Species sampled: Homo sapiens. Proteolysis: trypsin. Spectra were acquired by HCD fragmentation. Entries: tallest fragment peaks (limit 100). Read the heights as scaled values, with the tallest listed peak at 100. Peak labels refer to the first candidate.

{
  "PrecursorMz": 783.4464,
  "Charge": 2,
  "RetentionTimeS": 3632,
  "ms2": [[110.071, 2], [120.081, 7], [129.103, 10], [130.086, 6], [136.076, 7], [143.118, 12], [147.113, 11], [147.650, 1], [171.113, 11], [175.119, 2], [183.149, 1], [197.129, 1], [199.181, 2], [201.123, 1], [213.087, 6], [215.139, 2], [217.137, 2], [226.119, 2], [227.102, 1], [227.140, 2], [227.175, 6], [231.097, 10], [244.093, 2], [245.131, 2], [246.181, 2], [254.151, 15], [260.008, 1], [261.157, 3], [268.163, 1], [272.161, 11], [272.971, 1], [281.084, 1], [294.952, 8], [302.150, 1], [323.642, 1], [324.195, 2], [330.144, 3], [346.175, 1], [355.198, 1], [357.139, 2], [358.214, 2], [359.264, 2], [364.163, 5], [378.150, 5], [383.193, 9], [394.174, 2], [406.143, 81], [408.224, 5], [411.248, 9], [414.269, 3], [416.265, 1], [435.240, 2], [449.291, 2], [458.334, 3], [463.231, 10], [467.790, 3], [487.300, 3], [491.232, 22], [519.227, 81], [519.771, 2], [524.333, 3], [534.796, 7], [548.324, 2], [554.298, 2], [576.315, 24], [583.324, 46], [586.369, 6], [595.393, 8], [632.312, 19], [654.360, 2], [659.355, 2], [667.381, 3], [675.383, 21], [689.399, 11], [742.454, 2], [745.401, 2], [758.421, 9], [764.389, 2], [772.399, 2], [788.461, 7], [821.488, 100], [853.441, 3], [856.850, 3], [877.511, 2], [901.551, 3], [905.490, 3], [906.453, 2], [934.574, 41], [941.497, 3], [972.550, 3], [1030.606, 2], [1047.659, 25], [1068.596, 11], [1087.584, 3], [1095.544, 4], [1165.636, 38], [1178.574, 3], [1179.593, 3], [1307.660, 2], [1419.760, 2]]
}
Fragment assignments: 147.11: y1 +K; 246.18: y2 +V; 359.26: y3 +L; 458.33: y4 +V; 595.39: y5 +H; 821.49: y7 +PE; 411.25: y7^2+; 934.57: y8 +L; 467.79: y8^2+; 1047.66: y9 +L; 524.33: y9^2+; 406.14: b3 +[-17.0265]-QYM; 519.23: b4 +L; 632.31: b5 +L; 745.40: b6 +L; 1419.76: b12; 129.10: y1-H2O; 130.09: y1-NH3; 378.15: a3; 491.23: a4; 199.18: internal LL-CO; 217.14: internal ML-CO; 227.10: internal PE; 227.18: internal LL; 245.13: internal ML; 358.21: internal MLL; 364.16: internal PEH; 449.29: internal HVLV; 463.23: internal PEHV; 576.32: internal PEHVL; 675.38: internal PEHVLV; 110.07: immonium H; 136.08: immonium Y
Peptide call: [-17.0265]-QYMLLLPEHVLVK, secure
Mods: cyclisation to pyroglutamate on the N-terminus | Formula: C75H120N16O18S | Calculated monoisotopic mass: 1564.8687 Da | Cleavages seen: 9 of 12 | Source protein: F-box only protein 46 (FBXO46, Q6PJ61) | Protein's organism: Homo sapiens | Observed mass: 1564.878 Da | Stretches of unproven order: Q1-M3, P7-E8